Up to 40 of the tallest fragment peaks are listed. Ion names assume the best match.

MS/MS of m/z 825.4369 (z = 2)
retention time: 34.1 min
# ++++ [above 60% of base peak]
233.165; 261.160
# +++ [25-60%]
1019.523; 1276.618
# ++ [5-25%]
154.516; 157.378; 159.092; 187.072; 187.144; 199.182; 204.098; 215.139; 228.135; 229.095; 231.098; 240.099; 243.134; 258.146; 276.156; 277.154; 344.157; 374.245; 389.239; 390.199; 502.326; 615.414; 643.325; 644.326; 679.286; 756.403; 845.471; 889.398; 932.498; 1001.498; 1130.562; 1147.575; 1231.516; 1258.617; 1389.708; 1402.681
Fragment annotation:
internal-IE-CO 215.139
a2 233.165
internal-IE 243.134
y2-H2O 258.146
b2 261.160
y2 276.156
b3 374.245
y3 389.239
y4 502.326
y5 615.414
y7 845.471
y8 932.498
y9-H2O 1001.498
y9 1019.523
y10-NH3 1130.562
y10 1147.575
y11-H2O 1258.617
y11 1276.618
y12 1389.708
Match: IFIEQSSDDLLLEK
ID confidence: 99%
Formula: C74H120N16O26 | Monoisotopic mass: 1648.8560 Da | Share of listed intensity explained: 70% | Bond coverage: 10 of 13 | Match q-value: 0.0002 | Neutral mass: 1648.859 Da | Residues the ladder does not order: I1-F2, E13-K14

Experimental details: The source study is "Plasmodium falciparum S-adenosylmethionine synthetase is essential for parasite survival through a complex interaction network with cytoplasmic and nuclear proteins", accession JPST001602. Experimental condition: organism: Plasmodium falciparum; strain: NF54; extract: streptavidin pull-down of biotinylated proteins; method: nanoLC-MS/MS Orbitrap Exploris 480 DDA positive mode. The protein sample was treated with trypsin for digestion. Fragmented using HCD.